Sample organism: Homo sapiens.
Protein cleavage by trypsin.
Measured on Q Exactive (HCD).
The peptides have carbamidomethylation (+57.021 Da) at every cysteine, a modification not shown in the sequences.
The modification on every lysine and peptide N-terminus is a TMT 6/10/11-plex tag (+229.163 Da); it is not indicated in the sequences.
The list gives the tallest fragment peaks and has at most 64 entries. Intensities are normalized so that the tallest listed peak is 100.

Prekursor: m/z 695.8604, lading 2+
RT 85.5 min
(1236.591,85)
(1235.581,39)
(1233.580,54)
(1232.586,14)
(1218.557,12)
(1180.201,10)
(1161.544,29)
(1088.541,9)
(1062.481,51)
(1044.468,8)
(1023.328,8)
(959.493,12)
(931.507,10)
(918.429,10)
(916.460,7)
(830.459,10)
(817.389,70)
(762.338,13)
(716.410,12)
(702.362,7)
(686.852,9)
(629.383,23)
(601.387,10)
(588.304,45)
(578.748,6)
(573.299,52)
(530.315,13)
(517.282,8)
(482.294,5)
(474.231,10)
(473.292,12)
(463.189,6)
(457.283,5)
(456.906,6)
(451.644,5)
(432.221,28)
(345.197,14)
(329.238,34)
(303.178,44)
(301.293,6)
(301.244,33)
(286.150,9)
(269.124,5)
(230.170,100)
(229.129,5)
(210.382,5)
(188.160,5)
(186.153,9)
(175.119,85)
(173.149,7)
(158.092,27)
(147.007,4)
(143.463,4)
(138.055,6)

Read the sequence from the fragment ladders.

The neutral mass is 1389.706 Da for the 2+ precursor at m/z 695.8604.

Start at 19.018 (water plus a proton) and follow the y series from the C-terminus:
y1 175.119: +156.101 = R
y 303.178: +128.059 = a gap consistent with Q, or A + G
y 432.221: +129.043 = E
y 762.338: +330.117 = an unassigned stretch
y 918.429: +156.091 = a gap consistent with R, or G + V
y 1062.481: +144.052 = a gap consistent with G + S
The whole peptide (MH+) lies 328.23 above the last y ion, matching V with the terminal +229.16

Here is the b series, read from the N-terminus and starting from a proton (1.007):
b1 329.238: +328.231 = V with the terminal +229.16
b3 473.292: +144.054 = a gap consistent with G + S
b4 530.315: +57.023 = G
b5 629.383: +99.068 = V
b6 716.410: +87.027 = S
b 830.459: +114.049 = a mass that would fit N, or G + G
b 959.493: +129.034 = E
b 1088.541: +129.048 = E
Final b -> MH+ less water: 284.16 = a gap consistent with Q + R

Together the steps give V(144.054 Da)GVS(114.049 Da)EE(128.059 Da)R, with each open stretch written as its mass.

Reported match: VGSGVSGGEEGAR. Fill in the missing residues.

144.054: GS, 144.053 by calculation
114.049: GG, 114.043 by calculation
128.059: GA, 128.059 by calculation
Calculated mass 1389.705 Da; observed 1389.706 Da.

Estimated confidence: 0.99
Peak annotations:
m/z 175.119: y_1
m/z 303.178: y_3
m/z 432.221: y_4
m/z 762.338: y_8
m/z 918.429: y_10
m/z 1062.481: y_12
m/z 329.238: b_1
m/z 473.292: b_3
m/z 530.315: b_4
m/z 629.383: b_5
m/z 716.410: b_6
m/z 830.459: b_8
m/z 959.493: b_9
m/z 1088.541: b_10
m/z 158.092: y_1-NH3
m/z 229.129: y_2-NH3
m/z 286.150: y_3-NH3
m/z 1044.468: y_12-H2O
m/z 301.244: a_1
m/z 601.387: a_5
m/z 931.507: a_9
m/z 686.852: prec-H2O 2+
m/z 230.170: cleaved tag